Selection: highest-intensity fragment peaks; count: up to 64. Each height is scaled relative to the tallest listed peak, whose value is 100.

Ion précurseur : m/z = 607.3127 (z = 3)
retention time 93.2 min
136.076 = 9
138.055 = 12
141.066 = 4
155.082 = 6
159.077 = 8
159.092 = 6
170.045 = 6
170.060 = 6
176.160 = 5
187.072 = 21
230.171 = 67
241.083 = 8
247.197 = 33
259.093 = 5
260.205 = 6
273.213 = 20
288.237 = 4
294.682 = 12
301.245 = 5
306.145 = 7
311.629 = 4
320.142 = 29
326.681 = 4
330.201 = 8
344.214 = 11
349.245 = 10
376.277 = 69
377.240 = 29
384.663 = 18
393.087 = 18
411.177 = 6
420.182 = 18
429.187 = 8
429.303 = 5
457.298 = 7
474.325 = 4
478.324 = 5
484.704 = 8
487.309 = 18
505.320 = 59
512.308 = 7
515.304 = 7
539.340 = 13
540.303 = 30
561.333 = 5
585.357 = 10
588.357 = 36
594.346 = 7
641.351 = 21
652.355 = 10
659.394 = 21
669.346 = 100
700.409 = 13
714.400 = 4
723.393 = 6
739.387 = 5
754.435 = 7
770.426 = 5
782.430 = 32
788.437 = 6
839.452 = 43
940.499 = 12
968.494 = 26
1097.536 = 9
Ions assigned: 376.277 (y1); 505.320 (y2); 652.355 (y3); 326.681 (y3++); 723.393 (y4); 377.240 (b1); 540.303 (b2); 669.346 (b3); 782.430 (b4); 839.452 (b5); 968.494 (b6); 1097.536 (b7); 487.309 (y2-H2O); 588.357 (y3-CH4SO); 294.682 (y3-CH4SO++); 659.394 (y4-CH4SO); 788.437 (y5-CH4SO); 349.245 (a1); 512.308 (a2); 641.351 (a3); 754.435 (a4); 940.499 (a6); 159.077 (int GE-CO); 187.072 (int GE); 241.083 (int EE-H2O); 259.093 (int EE); 136.076 (immonium Y); 230.171 (tag ion)
Candidates, best first:
- [TMT6plex]-FYELGEEAM[Oxidation]EK[TMT6plex]	secure
Modified residues: a TMT 6/10/11-plex tag on the N-terminus, oxidation on M9 and a TMT 6/10/11-plex tag on K11; Explained intensity: 67%; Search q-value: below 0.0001; Taxon: Mus musculus; Precursor neutral mass: 1818.916 Da; Order not shown by the fragments: none

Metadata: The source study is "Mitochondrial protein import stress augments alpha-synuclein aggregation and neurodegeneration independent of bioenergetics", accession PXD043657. The sample under study is from Mus musculus. Mouse model of Parkinson disease expressing A53T alpha-synuclein was compared with the same model carrying a mild mitochondrial protein import clogger (Ant1 mutant). Detergent-insoluble fractions of spinal cord were analysed by TMT proteomics to find co-aggregating mitochondrial proteins. The sample: material: spinal cord, Triton X-100 insoluble fraction; extract: 0.5% Triton X-100 insoluble fraction. Protease for the digest: trypsin. Analysis was carried out on Orbitrap Fusion Lumos.